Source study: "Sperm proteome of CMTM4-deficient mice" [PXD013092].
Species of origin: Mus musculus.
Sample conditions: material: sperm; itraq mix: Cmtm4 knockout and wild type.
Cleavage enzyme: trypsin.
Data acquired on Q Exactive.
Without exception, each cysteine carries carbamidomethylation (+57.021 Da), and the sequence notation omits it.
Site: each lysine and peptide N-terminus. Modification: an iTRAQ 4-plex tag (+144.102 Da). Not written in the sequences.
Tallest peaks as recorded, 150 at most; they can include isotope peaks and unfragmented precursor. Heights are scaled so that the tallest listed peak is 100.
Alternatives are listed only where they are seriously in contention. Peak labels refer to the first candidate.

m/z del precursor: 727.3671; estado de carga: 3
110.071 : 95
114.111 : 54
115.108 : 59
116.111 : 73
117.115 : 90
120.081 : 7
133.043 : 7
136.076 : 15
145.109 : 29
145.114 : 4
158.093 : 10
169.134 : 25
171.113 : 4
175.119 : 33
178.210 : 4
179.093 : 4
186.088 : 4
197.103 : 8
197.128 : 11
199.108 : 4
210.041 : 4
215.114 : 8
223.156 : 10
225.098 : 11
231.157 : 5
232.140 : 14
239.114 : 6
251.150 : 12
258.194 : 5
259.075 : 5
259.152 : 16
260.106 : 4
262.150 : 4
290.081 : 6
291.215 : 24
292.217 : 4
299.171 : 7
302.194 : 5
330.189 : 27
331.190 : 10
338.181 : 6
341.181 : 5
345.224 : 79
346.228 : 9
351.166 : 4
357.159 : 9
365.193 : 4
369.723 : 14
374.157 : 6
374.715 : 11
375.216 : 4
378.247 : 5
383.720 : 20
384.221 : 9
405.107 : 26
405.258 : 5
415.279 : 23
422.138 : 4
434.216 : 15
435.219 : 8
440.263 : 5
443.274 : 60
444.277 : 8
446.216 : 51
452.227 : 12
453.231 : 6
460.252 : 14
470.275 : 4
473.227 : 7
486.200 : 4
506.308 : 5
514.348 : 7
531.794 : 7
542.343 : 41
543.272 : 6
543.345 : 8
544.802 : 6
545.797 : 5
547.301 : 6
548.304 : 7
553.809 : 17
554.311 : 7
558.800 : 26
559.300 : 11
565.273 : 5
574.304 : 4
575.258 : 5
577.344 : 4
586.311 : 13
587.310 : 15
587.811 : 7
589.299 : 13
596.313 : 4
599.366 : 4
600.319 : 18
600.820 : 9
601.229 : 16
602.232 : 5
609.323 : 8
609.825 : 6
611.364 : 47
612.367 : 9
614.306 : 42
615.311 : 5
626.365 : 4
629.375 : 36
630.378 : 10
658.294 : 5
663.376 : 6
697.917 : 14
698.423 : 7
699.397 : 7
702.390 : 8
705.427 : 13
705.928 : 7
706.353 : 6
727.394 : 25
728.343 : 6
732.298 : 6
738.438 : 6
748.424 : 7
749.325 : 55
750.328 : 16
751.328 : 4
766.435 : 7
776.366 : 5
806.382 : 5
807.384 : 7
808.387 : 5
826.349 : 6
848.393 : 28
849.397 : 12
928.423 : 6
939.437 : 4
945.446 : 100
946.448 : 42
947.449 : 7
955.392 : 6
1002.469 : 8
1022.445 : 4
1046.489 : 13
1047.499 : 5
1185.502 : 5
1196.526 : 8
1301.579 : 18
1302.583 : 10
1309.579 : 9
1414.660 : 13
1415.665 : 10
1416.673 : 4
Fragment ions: 110.071 -> Imm-H | 114.111 -> reporter ion | 115.108 -> reporter ion | 116.111 -> reporter ion | 117.115 -> reporter ion | 133.043 -> Imm-C(cam) | 145.109 -> intact tag | 158.093 -> y1-NH3 | 169.134 -> int. PV-CO | 171.113 -> int. IG | 175.119 -> y1 | 197.103 -> int. SH-CO | 197.128 -> int. PV | 199.108 -> int. TP | 215.114 -> y2-NH3 | 223.156 -> int. HL-CO | 225.098 -> int. SH | 231.157 -> a1 | 232.140 -> y2 | 251.150 -> int. HL | 259.152 -> b1 | 260.106 -> int. VC | 290.081 -> int. CE | 302.194 -> a2 | 330.189 -> b2 | 331.190 -> b2 13C | 338.181 -> int. SHL | 345.224 -> y3 | 346.228 -> y3 13C | 357.159 -> int. PVC | 374.715 -> b6-H2O^2 | 375.216 -> b6-H2O^2 13C | 383.720 -> b6^2 | 384.221 -> b6^2 13C | 405.107 -> int. CED | 415.279 -> a3 | 440.263 -> b7^2 | 443.274 -> b3 | 444.277 -> b3 13C | 460.252 -> y4 | 473.227 -> y8^2 | 486.200 -> int. PVCE | 514.348 -> a4 | 542.343 -> b4 | 543.345 -> b4 13C | 558.800 -> b10-H2O^2 | 559.300 -> b10-H2O^2 13C | 565.273 -> y10^2 | 589.299 -> y5 | 601.229 -> int. PVCED | 602.232 -> int. PVCED 13C | 609.323 -> b11-H2O^2 | 609.825 -> b11-H2O^2 13C | 611.364 -> b5-H2O | 612.367 -> b5-H2O 13C | 629.375 -> b5 | 630.378 -> b5 13C | 732.298 -> y6-NH3 | 738.438 -> a6 | 748.424 -> b6-H2O | 749.325 -> y6 | 750.328 -> y6 13C | 751.328 -> y6 13C2 | 766.435 -> b6 | 776.366 -> y14^2 | 848.393 -> y7 | 849.397 -> y7 13C | 928.423 -> y8-NH3 | 945.446 -> y8 | 946.448 -> y8 13C | 947.449 -> y8 13C2 | 1046.489 -> y9 | 1047.499 -> y9 13C | 1301.579 -> y12 | 1302.583 -> y12 13C | 1414.660 -> y13 | 1415.665 -> y13 13C | 1416.673 -> y13 13C2
Leading candidate: NALVSHLDGT[Dehydrated]TPVCEDIGR - possible, 50%; alternatively NALVSHLD[Dehydrated]GTTPVCEDIGR - unlikely, 35%
These differ only in where the modification sits.
Precursor neutral mass: 2179.079 Da